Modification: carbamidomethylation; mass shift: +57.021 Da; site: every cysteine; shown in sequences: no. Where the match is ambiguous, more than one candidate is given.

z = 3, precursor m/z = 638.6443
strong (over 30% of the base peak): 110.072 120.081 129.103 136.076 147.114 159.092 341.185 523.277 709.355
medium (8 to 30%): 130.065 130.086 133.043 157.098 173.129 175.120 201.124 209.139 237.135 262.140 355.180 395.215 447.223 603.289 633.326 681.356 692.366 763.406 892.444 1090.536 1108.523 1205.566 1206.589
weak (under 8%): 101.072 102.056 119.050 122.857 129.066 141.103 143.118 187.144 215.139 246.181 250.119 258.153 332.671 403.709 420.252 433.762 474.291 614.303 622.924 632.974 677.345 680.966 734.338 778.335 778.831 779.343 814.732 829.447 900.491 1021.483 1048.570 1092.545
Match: TRHQWPSEEASMDLVK (secure)
Modified residues: none | Molecular formula: C82H128N24O27S | Calculated monoisotopic mass: 1912.9101 Da | Error: +0.5 ppm | Cleavages seen: 13 of 15 | Organism: Homo sapiens | Precursor neutral mass: 1912.911 Da | Order not fixed by the main ion series: T1-R2, S11-M12
Marked peaks: imm Q = 101.072; imm E = 102.056; imm H = 110.072; y1-H2O = 129.103; y1-NH3 = 130.086; y1 = 147.114; imm W = 159.092; y2 = 246.181; b2 = 258.153; b4++ = 262.140; b5++ = 355.180; b3 = 395.215; b6++ = 403.709; b7++ = 447.223; y4 = 474.291; b4 = 523.277; y11++ = 603.289; parent-NH3+++ = 632.974; a5 = 681.356; y6 = 692.366; b5 = 709.355; y7 = 763.406; b13++ = 778.335; b13++ isotope = 778.831; y8 = 892.444; y9 = 1021.483; y10 = 1108.523; y11 = 1205.566

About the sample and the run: The sample analysed here came from Homo sapiens. Sample details: material: cells; extract: HLA class I bound peptides (immunoprecipitation); fraction: SCX fraction 3. Fragmentation | HCD.